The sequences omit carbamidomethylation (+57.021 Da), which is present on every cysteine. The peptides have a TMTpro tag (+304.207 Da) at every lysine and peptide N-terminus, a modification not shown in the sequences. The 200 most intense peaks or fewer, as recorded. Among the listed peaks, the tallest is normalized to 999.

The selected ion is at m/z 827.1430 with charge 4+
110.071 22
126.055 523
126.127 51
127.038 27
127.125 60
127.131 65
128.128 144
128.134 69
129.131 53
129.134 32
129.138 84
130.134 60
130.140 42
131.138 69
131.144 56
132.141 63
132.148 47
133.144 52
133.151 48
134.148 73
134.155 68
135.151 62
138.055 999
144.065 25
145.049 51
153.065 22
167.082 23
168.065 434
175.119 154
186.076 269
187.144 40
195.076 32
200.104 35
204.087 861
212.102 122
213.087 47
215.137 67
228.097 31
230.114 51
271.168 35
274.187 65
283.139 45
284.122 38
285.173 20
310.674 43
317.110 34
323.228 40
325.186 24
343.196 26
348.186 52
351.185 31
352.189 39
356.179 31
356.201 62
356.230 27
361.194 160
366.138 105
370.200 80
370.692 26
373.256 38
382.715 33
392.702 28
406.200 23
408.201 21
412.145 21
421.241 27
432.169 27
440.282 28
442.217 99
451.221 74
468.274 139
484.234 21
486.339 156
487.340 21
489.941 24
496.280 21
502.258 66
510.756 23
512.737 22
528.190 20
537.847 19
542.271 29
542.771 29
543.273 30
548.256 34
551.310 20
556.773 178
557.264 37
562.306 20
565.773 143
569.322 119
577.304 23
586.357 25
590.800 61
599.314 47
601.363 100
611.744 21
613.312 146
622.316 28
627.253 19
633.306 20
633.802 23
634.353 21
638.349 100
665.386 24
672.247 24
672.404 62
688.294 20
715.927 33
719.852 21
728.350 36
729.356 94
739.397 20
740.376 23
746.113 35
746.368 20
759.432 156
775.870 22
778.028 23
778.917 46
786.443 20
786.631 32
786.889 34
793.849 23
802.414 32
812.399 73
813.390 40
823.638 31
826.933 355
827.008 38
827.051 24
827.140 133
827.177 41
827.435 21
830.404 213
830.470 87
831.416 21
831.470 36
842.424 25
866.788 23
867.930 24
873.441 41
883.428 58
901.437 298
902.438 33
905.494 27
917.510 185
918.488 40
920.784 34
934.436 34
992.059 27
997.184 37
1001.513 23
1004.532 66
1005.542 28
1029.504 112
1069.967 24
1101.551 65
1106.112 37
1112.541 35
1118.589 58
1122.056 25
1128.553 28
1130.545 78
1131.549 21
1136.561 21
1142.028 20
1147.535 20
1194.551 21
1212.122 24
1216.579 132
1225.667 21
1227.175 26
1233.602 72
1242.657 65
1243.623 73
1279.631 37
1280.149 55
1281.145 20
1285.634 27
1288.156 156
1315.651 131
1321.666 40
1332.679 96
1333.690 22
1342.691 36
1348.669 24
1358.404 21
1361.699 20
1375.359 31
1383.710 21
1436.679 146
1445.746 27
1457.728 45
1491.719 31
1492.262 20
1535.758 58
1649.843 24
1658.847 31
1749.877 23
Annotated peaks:
126.127: tag reporter
127.125: tag reporter
127.131: tag reporter
128.128: tag reporter
128.134: tag reporter
129.131: tag reporter
129.134: tag reporter
129.138: tag reporter
130.134: tag reporter
130.140: tag reporter
131.138: tag reporter
131.144: tag reporter
132.141: tag reporter
132.148: tag reporter
133.144: tag reporter
133.151: tag reporter
134.148: tag reporter
134.155: tag reporter
135.151: tag reporter
138.055: oxonium HexNAc fragment
168.065: oxonium HexNAc-2H2O
175.119: y1
186.076: oxonium HexNAc-H2O
187.144: int TI-CO
200.104: int AQ
204.087: oxonium HexNAc
212.102: int QT-H2O
215.137: int TI
230.114: int QT
274.187: y2
317.110: int DNS
325.186: int QTI-H2O
343.196: int QTI
366.138: oxonium HexHexNAc
373.256: y3
440.282: a1
468.274: b1
486.339: y4
487.340: y4 M+1
569.322: b2
601.363: y5
672.404: y6
729.356: b3
746.113: Y2++++
746.368: Y2++++ M+1
759.432: y7
786.631: Y3++++
786.889: Y3++++ M+1
812.399: b4-H2O
827.140: prec++++
830.404: b4
830.470: y8
831.470: y8 M+1
873.441: y17++
883.428: b5-H2O
901.437: b5
902.438: b5 M+1
917.510: y9
1004.532: y10
1005.542: y10 M+1
1029.504: b6
1101.551: y11-NH3
1112.541: b7-H2O
1118.589: y11
1130.545: b7
1131.549: b7 M+1
1216.579: y12-NH3
1233.602: y12
1243.623: b8
1288.156: Y0++
1315.651: y13-NH3
1332.679: y13
1333.690: y13 M+1
1342.691: b9
1457.728: b10
Sequences that fit: {"YTCTAQTIVDN[Glycan:HexNAc2Hex2]SSASADLVVR": "90%"}
Elemental formula: C130[13C]7H226N30[15N]2O59S
Calculated monoisotopic mass: 3304.5564 Da
Precursor error: -4.1 ppm
Intensity explained: 60%
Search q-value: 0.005
Protein: Contactin-1 (CNTN1, Q12860)
Organism: Homo sapiens
Observed mass: 3304.543 Da

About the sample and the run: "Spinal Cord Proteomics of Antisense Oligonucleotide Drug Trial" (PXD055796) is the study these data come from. Species sampled: Homo sapiens. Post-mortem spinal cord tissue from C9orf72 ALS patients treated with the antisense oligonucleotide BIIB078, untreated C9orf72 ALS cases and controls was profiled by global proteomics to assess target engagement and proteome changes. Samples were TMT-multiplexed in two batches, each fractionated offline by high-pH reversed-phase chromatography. Sample conditions: run type: fraction series; material: spinal cord tissue; extract: high-pH reversed-phase peptide fraction; fraction: 60. Digested with trypsin. Mass spectrometer: Orbitrap Astral. Fragmentation method: HCD.